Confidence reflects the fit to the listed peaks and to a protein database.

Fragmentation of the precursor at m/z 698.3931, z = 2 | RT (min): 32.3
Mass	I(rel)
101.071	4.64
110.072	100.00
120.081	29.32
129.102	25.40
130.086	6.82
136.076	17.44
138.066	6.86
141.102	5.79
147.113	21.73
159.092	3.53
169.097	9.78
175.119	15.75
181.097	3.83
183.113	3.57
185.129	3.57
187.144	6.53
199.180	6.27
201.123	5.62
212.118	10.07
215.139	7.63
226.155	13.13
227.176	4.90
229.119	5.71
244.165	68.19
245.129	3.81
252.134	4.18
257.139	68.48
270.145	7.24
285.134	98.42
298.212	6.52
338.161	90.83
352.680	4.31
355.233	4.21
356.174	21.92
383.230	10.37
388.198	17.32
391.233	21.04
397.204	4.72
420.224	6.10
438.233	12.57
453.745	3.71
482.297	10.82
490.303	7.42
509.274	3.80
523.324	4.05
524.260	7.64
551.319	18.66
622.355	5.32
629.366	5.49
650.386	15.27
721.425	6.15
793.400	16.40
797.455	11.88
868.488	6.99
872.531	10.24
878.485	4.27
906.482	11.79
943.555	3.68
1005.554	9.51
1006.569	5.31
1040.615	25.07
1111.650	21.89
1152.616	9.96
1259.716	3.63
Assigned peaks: 110.07 -> imm H, 285.13 -> b2, 338.16 -> b3-H2O, 257.14 -> a2, 244.17 -> y2, 120.08 -> imm F, 129.10 -> y1-H2O, 1040.62 -> y10, 356.17 -> b3, 1111.65 -> y11, 147.11 -> y1, 391.23 -> y3, 551.32 -> int(PAPTAI), 388.20 -> b8-H2O^2+, 793.40 -> b8, 226.16 -> y2-H2O, 438.23 -> int(PAPTA), 906.48 -> b9, 482.30 -> int(PTAIV), 383.23 -> int(PTAI), 872.53 -> y8, 1152.62 -> b11, 169.10 -> int(AP), 1005.55 -> b10, 524.26 -> b5, 490.30 -> y4, 270.15 -> int(APT), 130.09 -> y1-NH3, 141.10 -> int(AP-CO), 629.37 -> int(PTAIVF), 397.20 -> b8^2+, 352.68 -> b7-H2O^2+, 878.49 -> a9, 252.13 -> int(APT-H2O), 245.13 -> int(FP), 453.75 -> b9^2+, 943.56 -> y9, 185.13 -> int(AI)
First choice: HFAPAPTAIVFPK (almost certain)
Modified residues: none | Elemental formula: C69H102N16O15 | Matched intensity: 82% | Backbone bonds with an ion: 9 of 12 | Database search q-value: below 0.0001 | Residues the ladder does not order: H1-F2, P6-A8

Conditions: Digestion enzyme: trypsin. Spectra were acquired on Q Exactive.